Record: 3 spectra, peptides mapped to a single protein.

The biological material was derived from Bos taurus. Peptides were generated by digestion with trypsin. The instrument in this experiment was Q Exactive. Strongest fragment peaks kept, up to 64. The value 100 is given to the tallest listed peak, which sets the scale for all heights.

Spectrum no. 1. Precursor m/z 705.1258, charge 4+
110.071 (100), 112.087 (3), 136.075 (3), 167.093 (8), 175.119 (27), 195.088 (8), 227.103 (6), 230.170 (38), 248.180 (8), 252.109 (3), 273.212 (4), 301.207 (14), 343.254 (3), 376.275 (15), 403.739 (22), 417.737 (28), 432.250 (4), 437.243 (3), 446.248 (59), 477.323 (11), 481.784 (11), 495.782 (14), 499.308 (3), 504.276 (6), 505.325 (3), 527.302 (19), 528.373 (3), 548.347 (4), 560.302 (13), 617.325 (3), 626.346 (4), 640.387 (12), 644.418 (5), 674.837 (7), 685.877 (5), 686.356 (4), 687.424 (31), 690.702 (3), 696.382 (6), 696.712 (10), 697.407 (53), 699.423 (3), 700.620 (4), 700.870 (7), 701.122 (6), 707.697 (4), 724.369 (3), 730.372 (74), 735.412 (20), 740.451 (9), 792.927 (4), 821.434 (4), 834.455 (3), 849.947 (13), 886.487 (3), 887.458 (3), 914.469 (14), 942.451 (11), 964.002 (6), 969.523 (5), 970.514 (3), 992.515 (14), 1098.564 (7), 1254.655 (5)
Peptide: [TMT6plex]-APELGHGVEGGN[Deamidated]VAK[TMT6plex]PDPEVTER (99%)
Annotated peaks: 110.071 is Imm-H, 730.372 is y(6), 446.248 is b(7) 2+, 697.407 is b(5), 230.170 is tag ion, 417.737 is b(6) 2+, 175.119 is y(1), 735.412 is y(11) 2+, 527.302 is b(3), 914.469 is y(15) 2+, 301.207 is b(1), 992.515 is y(17) 2+, 495.782 is b(8) 2+, 849.947 is y(14) 2+, 560.302 is b(9) 2+, 640.387 is b(4), 942.451 is y(8), 696.712 is b(17) 3+, 195.088 is internal GH, 167.093 is internal GH-CO, 674.837 is b(12) 2+, 700.870 is precursor-NH3 4+, 227.103 is internal PE, 964.002 is y(16) 2+, 504.276 is y(4), 701.122 is precursor-NH3 4+ 13C, 685.877 is y(10) 2+, 700.620 is precursor-H2O 4+, 273.212 is a(1), 707.697 is y(18) 3+, 792.927 is y(12) 2+, 821.434 is y(13) 2+, 724.369 is b(13) 2+, 252.109 is internal GHG, 528.373 is internal VAK[TMT6plex], 617.325 is b(11) 2+, 437.243 is b(7)-H2O 2+, 112.087 is Imm-R-NH3, 499.308 is a(3)

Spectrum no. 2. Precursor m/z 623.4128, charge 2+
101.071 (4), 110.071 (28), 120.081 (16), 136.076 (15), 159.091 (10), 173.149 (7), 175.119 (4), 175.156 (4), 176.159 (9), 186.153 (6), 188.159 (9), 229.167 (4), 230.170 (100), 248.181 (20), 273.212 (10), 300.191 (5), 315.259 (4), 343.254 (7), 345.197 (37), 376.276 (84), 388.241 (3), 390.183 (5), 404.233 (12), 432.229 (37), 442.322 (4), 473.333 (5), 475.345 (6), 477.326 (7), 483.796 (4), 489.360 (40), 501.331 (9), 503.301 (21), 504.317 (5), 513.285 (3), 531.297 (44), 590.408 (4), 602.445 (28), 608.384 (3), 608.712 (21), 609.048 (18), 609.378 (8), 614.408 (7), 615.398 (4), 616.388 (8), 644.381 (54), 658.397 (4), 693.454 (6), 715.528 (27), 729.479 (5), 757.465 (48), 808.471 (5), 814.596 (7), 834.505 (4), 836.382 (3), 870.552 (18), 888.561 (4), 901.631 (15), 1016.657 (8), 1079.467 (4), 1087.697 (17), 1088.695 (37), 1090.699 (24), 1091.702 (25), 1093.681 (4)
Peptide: [TMT6plex]-N[Deamidated]SVLLIK[TMT6plex] (99%)
Annotated peaks: 230.170 is tag ion, 376.276 is y(1), 644.381 is b(4), 757.465 is b(5), 531.297 is b(3), 489.360 is y(2), 432.229 is b(2), 345.197 is b(1), 602.445 is y(3), 715.528 is y(4), 503.301 is a(3), 870.552 is b(6), 901.631 is y(6), 404.233 is a(2), 616.388 is a(4), 814.596 is y(5), 614.408 is precursor-H2O 2+, 300.191 is internal SVL, 513.285 is b(3)-H2O

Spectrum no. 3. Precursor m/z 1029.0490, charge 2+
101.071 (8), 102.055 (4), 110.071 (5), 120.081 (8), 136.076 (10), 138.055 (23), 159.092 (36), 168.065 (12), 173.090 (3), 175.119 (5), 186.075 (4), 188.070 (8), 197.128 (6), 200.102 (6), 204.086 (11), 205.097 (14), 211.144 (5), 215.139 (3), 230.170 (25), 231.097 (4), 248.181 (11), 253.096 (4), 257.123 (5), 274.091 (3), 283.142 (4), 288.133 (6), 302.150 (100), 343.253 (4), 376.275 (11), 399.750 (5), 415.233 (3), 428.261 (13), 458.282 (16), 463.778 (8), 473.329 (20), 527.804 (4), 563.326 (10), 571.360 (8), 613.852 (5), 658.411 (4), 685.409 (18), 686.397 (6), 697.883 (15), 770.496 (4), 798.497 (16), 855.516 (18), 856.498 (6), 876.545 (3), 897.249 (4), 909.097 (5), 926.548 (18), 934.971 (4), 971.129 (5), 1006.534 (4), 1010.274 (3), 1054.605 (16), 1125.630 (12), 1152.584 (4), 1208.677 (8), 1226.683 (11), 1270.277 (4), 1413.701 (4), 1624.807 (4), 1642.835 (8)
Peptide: [TMT6plex]-LDLNLGAQATWTELPW (99%)
Annotated peaks: 302.150 is y(2), 159.092 is Imm-W, 230.170 is tag ion, 685.409 is b(4), 926.548 is b(7), 855.516 is b(6), 1054.605 is b(8), 798.497 is b(5), 458.282 is b(2), 205.097 is y(1), 1125.630 is b(9), 1226.683 is b(10), 1642.835 is b(13), 1208.677 is b(10)-H2O, 571.360 is b(3), 101.071 is Imm-Q, 200.102 is internal AQ, 288.133 is internal TW, 211.144 is internal LP, 257.123 is internal GAQ, 231.097 is internal TE, 343.253 is b(1), 770.496 is a(5), 102.055 is Imm-E, 415.233 is y(3), 173.090 is internal AT

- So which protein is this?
  Hemopexin (HPX, Q3SZV7).

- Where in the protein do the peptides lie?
  APELGHGVEGGNVAKPDPEVTER (29-51), NSVLLIK (108-114), LDLNLGAQATWTELPW (376-391).

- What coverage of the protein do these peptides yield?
  46 of 459 residues, which is 10%.